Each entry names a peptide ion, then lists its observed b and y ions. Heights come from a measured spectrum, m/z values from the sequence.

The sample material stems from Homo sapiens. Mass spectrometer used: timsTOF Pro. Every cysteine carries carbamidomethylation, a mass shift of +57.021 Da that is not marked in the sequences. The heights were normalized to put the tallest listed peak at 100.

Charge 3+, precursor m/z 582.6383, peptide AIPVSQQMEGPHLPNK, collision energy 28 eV
358.208(70.9) <y3>
471.293(43.6) <y4>
683.333(54.8) <y12^2+>
694.853(100.0) <b13^2+>
705.404(32.3) <y6>
732.867(80.7) <y13^2+>
762.426(45.2) <y7>
781.393(33.9) <y14^2+>
891.468(30.6) <y8>
1150.567(17.7) <y10>
1365.658(16.1) <y12>

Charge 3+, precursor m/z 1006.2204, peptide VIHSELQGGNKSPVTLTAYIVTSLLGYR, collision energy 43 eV
621.372(65.5) <y5>
679.377(40.0) <b6>
809.452(92.7) <y7>
908.520(90.9) <y8>
916.997(100.0) <b18^2+>
927.522(47.3) <y17^2+>
1035.522(90.9) <b10>
1184.667(21.8) <y10>
1311.729(16.4) <b25^2+>

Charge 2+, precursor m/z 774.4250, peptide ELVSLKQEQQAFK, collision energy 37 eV
243.134(45.2) <b2>
294.181(43.0) <y2>
342.202(23.7) <b3>
365.218(21.5) <y3>
429.234(25.8) <b4>
493.277(10.8) <y4>
542.318(46.2) <b5>
621.336(67.7) <y5>
670.413(11.8) <b6>
750.378(22.6) <y6>
798.472(53.8) <b7>
878.437(100.0) <y7>
927.515(9.7) <b8>
1006.532(66.7) <y8>
1055.573(10.8) <b9>
1119.616(33.3) <y9>
1183.632(32.3) <b10>
1206.648(66.7) <y10>
1254.669(31.2) <b11>
1305.716(23.7) <y11>
1401.737(66.7) <b12>

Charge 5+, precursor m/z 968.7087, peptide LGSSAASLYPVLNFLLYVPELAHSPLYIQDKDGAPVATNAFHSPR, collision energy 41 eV
345.177(51.0) <b4>
359.204(56.1) <y3>
414.709(49.0) <y7^2+>
416.214(20.4) <b5>
487.251(64.3) <b6>
574.283(27.5) <b7>
634.331(27.5) <y12^2+>
643.331(21.4) <y5>
662.841(70.4) <y13^2+>
687.367(46.9) <b8>
714.368(33.7) <y6>
720.355(69.4) <y14^2+>
784.402(25.5) <y15^2+>
850.430(100.0) <b9>
962.487(21.4) <y18^2+>
1046.552(50.0) <b11>
1192.603(20.4) <y22^2+>
1196.617(50.0) <y11>
1228.665(32.6) <b23^2+>
1261.133(68.4) <y23^2+>
1273.679(62.3) <b13>
1439.703(9.2) <y14>
1458.781(57.1) <b27^2+>
1466.241(33.7) <y27^2+>
1646.915(49.0) <b16>